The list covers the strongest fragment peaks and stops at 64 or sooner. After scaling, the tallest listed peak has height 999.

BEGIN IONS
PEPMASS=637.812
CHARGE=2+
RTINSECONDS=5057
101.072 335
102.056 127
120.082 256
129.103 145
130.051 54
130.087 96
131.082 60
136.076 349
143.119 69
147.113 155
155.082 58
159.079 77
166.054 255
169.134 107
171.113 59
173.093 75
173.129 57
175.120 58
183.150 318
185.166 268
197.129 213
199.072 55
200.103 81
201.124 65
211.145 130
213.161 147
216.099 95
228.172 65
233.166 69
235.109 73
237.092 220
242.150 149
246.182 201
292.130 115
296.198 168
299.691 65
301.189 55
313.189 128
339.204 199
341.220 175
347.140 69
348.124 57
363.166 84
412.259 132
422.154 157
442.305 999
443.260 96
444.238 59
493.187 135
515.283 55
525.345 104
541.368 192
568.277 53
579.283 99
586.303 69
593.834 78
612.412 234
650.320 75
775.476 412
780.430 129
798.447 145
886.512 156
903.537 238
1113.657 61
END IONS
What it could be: {"SAGLAFSLYQAM[Oxidation]": "45%", "other": "55%"}
Ion assignments: Imm-Y at 136.076, Imm-Q at 101.072, Imm-F at 120.082, y1 at 166.054, y2 at 237.092, y1-CH4SO at 102.056, b3 at 216.099, b2 at 159.079, y2-CH4SO at 173.093, y3-H2O at 347.140, a2 at 131.082, y3-NH3 at 348.124

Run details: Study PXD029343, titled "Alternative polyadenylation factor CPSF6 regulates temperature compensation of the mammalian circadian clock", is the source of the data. Sample organism: Homo sapiens. The sample: strain: U-2 OS; material: cells. Protease used: trypsin. Data were collected with HCD fragmentation on Q Exactive HF.